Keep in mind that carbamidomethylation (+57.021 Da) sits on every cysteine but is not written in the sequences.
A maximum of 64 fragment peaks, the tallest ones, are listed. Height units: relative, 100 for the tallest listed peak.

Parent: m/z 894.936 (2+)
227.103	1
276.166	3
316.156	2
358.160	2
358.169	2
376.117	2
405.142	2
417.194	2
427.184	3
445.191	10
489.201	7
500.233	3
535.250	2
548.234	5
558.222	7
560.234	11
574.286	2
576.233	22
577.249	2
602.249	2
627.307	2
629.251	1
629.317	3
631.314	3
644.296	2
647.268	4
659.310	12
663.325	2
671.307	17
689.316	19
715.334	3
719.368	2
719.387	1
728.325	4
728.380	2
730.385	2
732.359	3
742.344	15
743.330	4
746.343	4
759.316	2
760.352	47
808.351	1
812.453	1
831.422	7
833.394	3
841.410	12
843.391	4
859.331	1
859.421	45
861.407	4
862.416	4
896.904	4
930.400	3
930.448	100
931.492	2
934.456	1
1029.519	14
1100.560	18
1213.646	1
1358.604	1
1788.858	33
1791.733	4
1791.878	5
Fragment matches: 276.166: y(2)+, 833.394: y(7)+, 930.448: y(8)+, 1029.519: y(9)+, 1100.560: y(10)+, 1213.646: y(11)+, 445.191: b(4)+, 576.233: b(5)+, 689.316: b(6)+, 760.352: b(7)+, 859.421: b(8)+, 427.184: b(4)-H2O+, 558.222: b(5)-H2O+, 671.307: b(6)-H2O+, 742.344: b(7)-H2O+, 841.410: b(8)-H2O+, 417.194: a(4)+, 548.234: a(5)+, 732.359: a(7)+, 831.422: a(8)+, 1788.858: p+, 358.160: int IDE, 376.117: int DEM, 489.201: int IDEM
Putative peptide: SIDEMLAVPDLAEETR - 0.99
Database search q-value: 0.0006; Protein: von Willebrand factor type A (Amuc_1777, B2UMN9); Protein's organism: Akkermansia muciniphila; Measured neutral mass: 1787.857 Da; Residues the ladder does not order: S1-E4, D10-E14, T15-R16

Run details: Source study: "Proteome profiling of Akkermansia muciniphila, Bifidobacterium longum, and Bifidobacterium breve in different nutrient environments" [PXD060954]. The material is from Akkermansia muciniphila ATCC BAA-835. Conditions of this sample: strain: ATCC BAA-835; treatment: monoculture; medium: BHI base medium; material: cell pellet; time: 24 h. Protein cleavage by trypsin. Data were collected on timsTOF Pro.